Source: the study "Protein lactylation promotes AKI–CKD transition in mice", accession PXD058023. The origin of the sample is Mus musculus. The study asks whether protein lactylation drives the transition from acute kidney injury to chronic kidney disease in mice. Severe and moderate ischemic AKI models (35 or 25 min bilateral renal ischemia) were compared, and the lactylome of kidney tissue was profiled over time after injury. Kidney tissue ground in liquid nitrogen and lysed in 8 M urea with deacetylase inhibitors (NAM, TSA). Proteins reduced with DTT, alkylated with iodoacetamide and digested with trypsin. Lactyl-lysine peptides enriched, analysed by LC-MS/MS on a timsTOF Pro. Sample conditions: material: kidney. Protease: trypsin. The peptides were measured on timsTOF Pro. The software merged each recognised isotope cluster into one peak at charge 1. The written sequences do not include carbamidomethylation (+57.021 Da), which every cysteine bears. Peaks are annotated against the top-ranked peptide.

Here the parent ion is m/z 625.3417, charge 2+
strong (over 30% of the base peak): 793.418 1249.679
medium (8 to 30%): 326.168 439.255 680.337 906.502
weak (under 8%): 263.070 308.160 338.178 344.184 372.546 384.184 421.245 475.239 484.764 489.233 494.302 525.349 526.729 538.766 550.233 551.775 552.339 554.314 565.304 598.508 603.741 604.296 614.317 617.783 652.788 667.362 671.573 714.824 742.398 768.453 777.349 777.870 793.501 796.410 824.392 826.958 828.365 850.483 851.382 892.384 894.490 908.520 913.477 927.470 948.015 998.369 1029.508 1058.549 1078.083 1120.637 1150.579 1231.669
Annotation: y2 (338.18); y4 (565.30); y5 (680.34); y6 (793.42); y7 (906.50); y8 (1120.64); b2 (344.18); b2-H2O (326.17); b3-H2O (439.26); b4-H2O (552.34); b5-H2O (667.36); b6-NH3 (796.41); b7-H2O (894.49); b8-NH3 (1058.55); precursor (1249.68)
Proposed sequence: EK[+86.0368]IIDQVYR (fairly confident)
Mods: hydroxyisobutyrylation on K2
Calculated monoisotopic mass: 1248.6714 Da
Backbone bonds with an ion: 6 of 8
Measured neutral mass: 1248.669 Da